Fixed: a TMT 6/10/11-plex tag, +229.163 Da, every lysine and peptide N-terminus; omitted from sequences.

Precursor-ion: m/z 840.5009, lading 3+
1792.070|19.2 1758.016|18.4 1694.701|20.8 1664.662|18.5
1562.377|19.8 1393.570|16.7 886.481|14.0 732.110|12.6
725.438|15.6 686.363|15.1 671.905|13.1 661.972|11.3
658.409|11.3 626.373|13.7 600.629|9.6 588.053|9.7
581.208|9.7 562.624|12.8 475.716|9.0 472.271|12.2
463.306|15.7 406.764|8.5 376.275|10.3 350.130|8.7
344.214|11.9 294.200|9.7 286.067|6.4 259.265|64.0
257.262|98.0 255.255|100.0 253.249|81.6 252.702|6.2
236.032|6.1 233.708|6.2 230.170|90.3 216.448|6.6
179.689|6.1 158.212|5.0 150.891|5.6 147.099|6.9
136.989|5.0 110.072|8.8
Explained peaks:
  230.170 intact tag
  463.306 y2
  725.438 y4
  686.363 b4
  886.481 b6
  626.373 y3
  671.905 b8++
  472.271 b2
  344.214 b1
  376.275 y1
Shortlist:
  NQVDISVKPGAQVVYSK, 90%
Elemental formula: C105[13C]12H194N25[15N]3O32 | Calculated mass: 2518.4728 Da | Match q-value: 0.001 | Protein: 20 kDa chaperonin, chloroplastic (KIW84_013778, A0A9D5GY82) | Species: Pisum sativum | Residues whose order the peaks leave open: V3-D4, I5-S6, V7-K8, P9-V13

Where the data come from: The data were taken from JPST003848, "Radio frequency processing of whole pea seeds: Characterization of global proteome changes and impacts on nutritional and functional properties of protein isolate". Sample from Lathyrus oleraceus subsp. oleraceus. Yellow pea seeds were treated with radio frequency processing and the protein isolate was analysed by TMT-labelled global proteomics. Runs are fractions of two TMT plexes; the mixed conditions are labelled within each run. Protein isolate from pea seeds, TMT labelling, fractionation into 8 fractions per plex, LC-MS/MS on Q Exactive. Conditions of this sample: material: seed protein isolate. enzyme=trypsin. Measurements were performed with Q Exactive as the instrument.